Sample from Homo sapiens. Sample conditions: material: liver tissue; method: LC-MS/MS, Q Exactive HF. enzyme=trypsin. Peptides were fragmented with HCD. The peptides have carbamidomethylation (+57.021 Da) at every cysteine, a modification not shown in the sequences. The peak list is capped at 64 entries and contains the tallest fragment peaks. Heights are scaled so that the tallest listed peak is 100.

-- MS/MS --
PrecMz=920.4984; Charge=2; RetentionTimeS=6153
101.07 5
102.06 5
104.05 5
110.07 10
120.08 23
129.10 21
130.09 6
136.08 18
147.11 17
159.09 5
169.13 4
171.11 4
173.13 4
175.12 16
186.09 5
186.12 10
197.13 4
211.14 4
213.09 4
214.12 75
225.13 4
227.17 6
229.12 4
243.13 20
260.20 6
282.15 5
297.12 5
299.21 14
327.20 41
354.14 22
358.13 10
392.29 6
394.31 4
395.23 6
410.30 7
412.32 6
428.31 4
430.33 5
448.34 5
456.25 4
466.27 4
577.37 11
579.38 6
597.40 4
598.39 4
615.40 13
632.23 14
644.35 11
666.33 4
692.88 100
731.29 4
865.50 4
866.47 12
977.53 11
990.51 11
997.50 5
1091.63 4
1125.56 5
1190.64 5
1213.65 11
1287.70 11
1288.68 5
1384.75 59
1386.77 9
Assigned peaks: y1 +K = 147.11, y2 +L = 260.20, y11 = 1190.64, y12 +P = 1287.70, y12^2 = 644.35, y13 +P = 1384.75, y13^2 = 692.88, b2 +(carb)-GL = 214.12, b3 +L = 327.20, b4 +E = 456.25, y1-H2O = 129.10, y1-NH3 = 130.09, a2 = 186.12, a3 = 299.21, internal LL = 227.17, internal LE = 243.13, internal PPS = 282.15, internal PPSL = 395.23, imm. Q = 101.07, imm. E = 102.06, imm. M = 104.05
Top hit: (carb)-GLLEPPSLAEASLMQLK, 0.99
Mods: carbamylation on the N-terminus; Monoisotopic mass: 1838.9812 Da; Error: +0.6 ppm; Bond coverage: 7 of 16; Taxon: Homo sapiens; Observed mass: 1838.982 Da